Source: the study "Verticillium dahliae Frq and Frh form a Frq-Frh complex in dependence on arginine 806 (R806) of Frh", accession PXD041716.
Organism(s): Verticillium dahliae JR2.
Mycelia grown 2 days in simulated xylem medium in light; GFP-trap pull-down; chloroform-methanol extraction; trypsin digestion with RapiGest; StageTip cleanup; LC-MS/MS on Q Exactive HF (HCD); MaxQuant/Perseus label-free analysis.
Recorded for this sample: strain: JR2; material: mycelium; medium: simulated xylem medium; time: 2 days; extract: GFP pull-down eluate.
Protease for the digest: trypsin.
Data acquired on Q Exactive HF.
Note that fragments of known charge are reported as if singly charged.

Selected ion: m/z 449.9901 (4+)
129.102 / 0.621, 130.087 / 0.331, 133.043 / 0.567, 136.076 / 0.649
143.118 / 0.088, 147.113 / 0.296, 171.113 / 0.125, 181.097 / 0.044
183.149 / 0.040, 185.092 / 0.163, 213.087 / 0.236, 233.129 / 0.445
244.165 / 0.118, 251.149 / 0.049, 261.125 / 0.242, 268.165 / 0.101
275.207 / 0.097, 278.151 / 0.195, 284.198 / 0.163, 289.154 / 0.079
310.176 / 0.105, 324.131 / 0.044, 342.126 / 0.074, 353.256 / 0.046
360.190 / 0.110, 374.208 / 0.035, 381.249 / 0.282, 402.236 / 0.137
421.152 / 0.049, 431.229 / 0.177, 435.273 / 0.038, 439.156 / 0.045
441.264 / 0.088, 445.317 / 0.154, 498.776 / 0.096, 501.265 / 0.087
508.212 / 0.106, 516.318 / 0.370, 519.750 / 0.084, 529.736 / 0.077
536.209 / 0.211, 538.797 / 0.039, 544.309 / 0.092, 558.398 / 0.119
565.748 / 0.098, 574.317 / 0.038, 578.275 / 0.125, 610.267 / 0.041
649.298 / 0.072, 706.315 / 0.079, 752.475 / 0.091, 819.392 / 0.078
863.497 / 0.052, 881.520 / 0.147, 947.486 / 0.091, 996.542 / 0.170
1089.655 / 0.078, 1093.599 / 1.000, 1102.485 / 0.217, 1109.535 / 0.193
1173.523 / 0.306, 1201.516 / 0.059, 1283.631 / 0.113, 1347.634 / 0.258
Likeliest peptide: VALPYC(cam)PDEGHIGLKK (very high)
Mods: carbamidomethylation on C6
Precursor mass error: +1.2 ppm
Intensity explained: 70%
Peaks accounted for: y1 147.113 | y2 275.207 | y4 445.317 | y5 558.398 | y7 752.475 | y8 881.520 | y8++ 441.264 | y9 996.542 | y9++ 498.776 | y10 1093.599 | b2 171.113 | b3 284.198 | b4 381.249 | b5 544.309 | b10 1102.485 | y1-H2O 129.102 | y1-NH3 130.087 | a2 143.118 | a4 353.256 | a5 516.318 | internal PD-CO 185.092 | internal PD 213.087 | internal PY-CO 233.129 | internal HI 251.149 | internal PY 261.125 | internal EGH 324.131 | internal PDE 342.126 | internal LPY 374.208 | internal PYC(cam) 421.152 | internal DEGH 439.156 | internal PDEGH 536.209 | imm. C(cam) 133.043 | imm. Y 136.076